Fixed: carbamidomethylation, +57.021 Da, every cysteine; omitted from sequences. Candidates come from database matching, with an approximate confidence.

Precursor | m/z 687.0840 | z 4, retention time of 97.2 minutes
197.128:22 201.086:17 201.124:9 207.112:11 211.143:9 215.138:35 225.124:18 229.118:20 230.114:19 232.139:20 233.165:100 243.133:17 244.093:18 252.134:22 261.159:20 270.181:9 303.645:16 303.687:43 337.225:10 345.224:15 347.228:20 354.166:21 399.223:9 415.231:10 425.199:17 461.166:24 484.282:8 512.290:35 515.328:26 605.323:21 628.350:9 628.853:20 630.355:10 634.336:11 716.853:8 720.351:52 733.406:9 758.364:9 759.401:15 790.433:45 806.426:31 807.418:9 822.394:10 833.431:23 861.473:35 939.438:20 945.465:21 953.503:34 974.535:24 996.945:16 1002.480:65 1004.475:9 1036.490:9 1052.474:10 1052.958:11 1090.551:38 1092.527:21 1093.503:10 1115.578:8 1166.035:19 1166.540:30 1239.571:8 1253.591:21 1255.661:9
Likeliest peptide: FIGPPLQDSFENFYHFSKEDSLK
Estimated confidence: 90%
Mods: none | Molecular formula: C129H181N29O38 | Theoretical neutral mass: 2744.3122 Da | Error: -1.9 ppm | Share of listed intensity explained: 31% | Bond coverage: 10 of 22 | Protein: HAD family hydrolase (IGS65_002060, A0AAX1K3C6) | Location: 44-66 | Protein's organism: Streptococcus mutans | Observed mass: 2744.307 Da | Order taken from the database: F1-I2, G3-P4, L6-Q7, S9-F10, E11-Y14, S17-D20, S21-K23
Ion assignments: 233.165 = a2+, 252.134 = int(GPP), 261.159 = b2+, 347.228 = y3+, 415.231 = b4+, 512.290 = b5+, 806.426 = y7+, 822.394 = y13++, 939.438 = y15++, 953.503 = y8+, 996.945 = y16++, 1052.474 = y17-NH3++, 1090.551 = y9+, 1166.035 = y19++, 1166.540 = y19++ isotope

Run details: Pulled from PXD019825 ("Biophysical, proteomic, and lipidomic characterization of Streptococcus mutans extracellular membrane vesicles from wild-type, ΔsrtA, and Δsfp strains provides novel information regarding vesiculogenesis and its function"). The sample comes from Streptococcus mutans serotype C. Recorded for this sample: material: cytoplasmic membrane; medium: Terleckyj defined medium; genotype: wild type. Protein digestion was performed with trypsin. The spectra were recorded on Q Exactive HF.